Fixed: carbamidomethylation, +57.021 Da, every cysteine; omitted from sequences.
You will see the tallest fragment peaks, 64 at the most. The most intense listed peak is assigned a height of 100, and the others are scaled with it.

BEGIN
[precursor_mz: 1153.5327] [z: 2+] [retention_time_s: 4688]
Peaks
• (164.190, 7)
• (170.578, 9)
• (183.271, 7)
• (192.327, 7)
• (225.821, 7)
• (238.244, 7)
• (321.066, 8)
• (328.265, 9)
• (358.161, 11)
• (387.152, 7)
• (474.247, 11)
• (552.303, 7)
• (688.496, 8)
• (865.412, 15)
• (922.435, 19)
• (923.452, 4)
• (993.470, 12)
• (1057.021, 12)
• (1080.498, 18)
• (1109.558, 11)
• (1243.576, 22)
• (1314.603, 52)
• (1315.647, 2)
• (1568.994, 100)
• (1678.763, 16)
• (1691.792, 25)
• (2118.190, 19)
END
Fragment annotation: 358.161: int(DEL); 387.152: int(AADE); 865.412: y7; 922.435: y8; 993.470: y9; 1080.498: y10; 1314.603: y12; 1691.792: y15
Best candidate: DAADELYTLAYSAGGEQFQTR
Conf.: 0.90
Precursor error: +0.4 ppm
Intensity explained: 37%
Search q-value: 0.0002
Precursor neutral mass: 2305.051 Da

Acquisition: The sample was sourced from Schistosoma mansoni. Conditions of this sample: material: esophageal fragment of adult worm; time: adult, 45 days after mouse infection. Proteins were digested with trypsin. Which instrument? Q Exactive HF.